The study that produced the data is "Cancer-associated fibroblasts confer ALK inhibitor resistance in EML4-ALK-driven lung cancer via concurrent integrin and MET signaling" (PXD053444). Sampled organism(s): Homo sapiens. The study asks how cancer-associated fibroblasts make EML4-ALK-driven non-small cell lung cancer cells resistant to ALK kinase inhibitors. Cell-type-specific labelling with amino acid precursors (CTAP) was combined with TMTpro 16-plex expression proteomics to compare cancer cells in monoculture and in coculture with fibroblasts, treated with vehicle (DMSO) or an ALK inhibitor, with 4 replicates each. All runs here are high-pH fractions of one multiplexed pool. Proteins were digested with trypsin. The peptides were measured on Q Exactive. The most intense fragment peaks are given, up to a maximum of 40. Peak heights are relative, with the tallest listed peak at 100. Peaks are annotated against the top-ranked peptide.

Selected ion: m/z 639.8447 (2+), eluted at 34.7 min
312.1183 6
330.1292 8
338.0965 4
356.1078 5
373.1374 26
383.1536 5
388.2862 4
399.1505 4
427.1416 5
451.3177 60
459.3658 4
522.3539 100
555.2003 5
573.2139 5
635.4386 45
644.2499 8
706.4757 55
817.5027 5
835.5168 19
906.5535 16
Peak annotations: y1 +K[+304.2071] at 451.3177, y2 +A at 522.3539, y3 +L at 635.4386, y4 +A at 706.4757, y5 +E at 835.5168, y6 +A at 906.5535, b3 +NEE at 373.1374, b5 +AE at 573.2139, b6 +A at 644.2499, y5-18 at 817.5027, b3-17 at 356.1078, b4-17 at 427.1416, b5-18 at 555.2003, internal EEA-18 at 312.1183, internal EEA at 330.1292
Interpretation: NEEAEALAK[+304.2071] (0.99)
Modified residues: a TMTpro tag on K9
Molecular formula: C48[13C]7H92N12[15N]2O20
Intensity explained: 95%
Cleavages seen: 6 of 8
Source protein: Ras-related protein Rab-23 (RAB23, Q9ULC3)
Protein positions: 133-141
Order not fixed by the main ion series: N1-E3